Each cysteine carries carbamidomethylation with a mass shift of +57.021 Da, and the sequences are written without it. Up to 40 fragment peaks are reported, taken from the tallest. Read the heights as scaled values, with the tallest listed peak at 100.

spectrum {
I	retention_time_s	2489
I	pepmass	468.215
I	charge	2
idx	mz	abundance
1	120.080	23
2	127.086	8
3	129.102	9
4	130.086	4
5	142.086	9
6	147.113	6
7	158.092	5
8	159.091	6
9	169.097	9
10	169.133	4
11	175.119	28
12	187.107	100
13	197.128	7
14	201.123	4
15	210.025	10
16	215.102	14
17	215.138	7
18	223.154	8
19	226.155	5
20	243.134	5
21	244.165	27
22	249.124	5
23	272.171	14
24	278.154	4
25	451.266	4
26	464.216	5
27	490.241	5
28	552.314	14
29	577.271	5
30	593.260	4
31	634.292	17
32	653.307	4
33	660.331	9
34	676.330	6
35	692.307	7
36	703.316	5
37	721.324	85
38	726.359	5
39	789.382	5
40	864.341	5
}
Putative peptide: DVSGSWER (99%)
Modified residues: none; Chemical formula: C39H58N12O15; Monoisotopic mass: 934.4145 Da; Cleavages seen: 5 of 7; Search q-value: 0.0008; Measured neutral mass: 934.415 Da; Residues whose order the peaks leave open: D1-V2, W6-E7
Interpreted peaks:
ion	m/z
y1 +R	175.119
y3 +WE	490.241
y4 +S	577.271
y5 +G	634.292
y6 +S	721.324
b2 +DV	215.102
y1-NH3	158.092
y6-H2O	703.316
a2	187.107
immonium W	159.091

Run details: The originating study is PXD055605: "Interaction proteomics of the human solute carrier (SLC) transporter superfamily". The sample was taken from Homo sapiens. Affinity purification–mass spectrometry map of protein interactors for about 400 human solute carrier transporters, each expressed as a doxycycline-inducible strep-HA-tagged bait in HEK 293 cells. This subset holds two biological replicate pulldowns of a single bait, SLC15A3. Sample conditions: strain: HEK 293 Jump In T-REx; material: cells; genotype: overexpression of strep-HA-tagged SLC15A3; treatment: doxycycline induction; dose: 1 µg/mL doxycycline; time: 24 h induction; medium: high-glucose DMEM with 10% FBS; extract: StrepTactin affinity purification. The proteins had been digested by trypsin. Instrument: Q Exactive (fragmentation by HCD).